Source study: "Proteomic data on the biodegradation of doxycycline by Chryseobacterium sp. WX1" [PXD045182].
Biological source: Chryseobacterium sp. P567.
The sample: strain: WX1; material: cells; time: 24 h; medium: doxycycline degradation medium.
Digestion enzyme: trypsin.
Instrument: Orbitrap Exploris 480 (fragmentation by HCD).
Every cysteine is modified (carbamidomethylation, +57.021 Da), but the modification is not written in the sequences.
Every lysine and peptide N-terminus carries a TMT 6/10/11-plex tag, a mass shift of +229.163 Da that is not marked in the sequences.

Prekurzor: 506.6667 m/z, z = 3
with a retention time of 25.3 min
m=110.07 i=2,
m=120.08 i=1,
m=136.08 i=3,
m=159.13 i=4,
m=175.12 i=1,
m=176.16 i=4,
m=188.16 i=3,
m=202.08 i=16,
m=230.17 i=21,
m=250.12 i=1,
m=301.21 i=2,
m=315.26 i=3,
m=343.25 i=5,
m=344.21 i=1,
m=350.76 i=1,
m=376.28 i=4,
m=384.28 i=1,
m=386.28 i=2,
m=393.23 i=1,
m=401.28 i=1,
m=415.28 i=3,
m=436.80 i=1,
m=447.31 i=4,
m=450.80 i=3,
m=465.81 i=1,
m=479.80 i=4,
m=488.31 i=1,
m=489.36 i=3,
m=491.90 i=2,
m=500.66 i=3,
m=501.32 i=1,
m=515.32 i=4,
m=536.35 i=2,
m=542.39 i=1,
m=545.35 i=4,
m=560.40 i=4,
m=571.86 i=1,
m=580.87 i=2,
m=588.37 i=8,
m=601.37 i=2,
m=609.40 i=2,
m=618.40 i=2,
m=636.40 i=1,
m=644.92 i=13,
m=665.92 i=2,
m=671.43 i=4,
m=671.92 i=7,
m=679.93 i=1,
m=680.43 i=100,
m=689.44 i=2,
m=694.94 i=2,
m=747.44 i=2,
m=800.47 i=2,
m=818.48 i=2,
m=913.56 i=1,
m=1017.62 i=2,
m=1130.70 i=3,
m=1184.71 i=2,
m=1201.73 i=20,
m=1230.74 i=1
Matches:
* KIEEALK (low)
* IKEELAK (very low)
Annotation, taking the likeliest candidate: 230.17 whole tag, 350.76 b2++, 376.28 y1, 415.28 b3++, 479.80 b4++, 489.36 y2, 500.66 precursor-H2O+++, 515.32 b5++, 542.39 y3-H2O, 560.40 y3, 571.86 b6++, 671.43 y4-H2O, 689.44 y4, 800.47 y5-H2O, 818.48 y5, 913.56 y6-H2O